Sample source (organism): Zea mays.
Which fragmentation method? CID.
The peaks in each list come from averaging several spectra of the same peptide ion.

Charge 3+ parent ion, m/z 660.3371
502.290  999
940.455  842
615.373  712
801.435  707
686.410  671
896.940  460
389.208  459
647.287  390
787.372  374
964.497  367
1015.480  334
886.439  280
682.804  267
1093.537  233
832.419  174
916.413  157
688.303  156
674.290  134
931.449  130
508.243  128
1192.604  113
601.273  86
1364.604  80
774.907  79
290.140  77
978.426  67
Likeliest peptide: VSEDDKLVEYDALLVDR
Assignment confidence: firm, 99%
Chemical formula: C86H139N21O32
Share of listed intensity explained: 95%
Stretches of unproven order: D5-K6, D16-R17
Labelled peaks:
mz,ion
290.140,y2
389.208,y3
502.290,y4
508.243,b9^2
615.373,y5
647.287,b11^2
674.290,b6
682.804,b12^2
686.410,y6
774.907,y13^2
787.372,b7
801.435,y7
832.419,y14^2
886.439,b8
896.940,y15^2
931.449,y16-H2O^2
940.455,y16^2
964.497,y8
1015.480,b9
1093.537,y9
1192.604,y10
1364.604,b12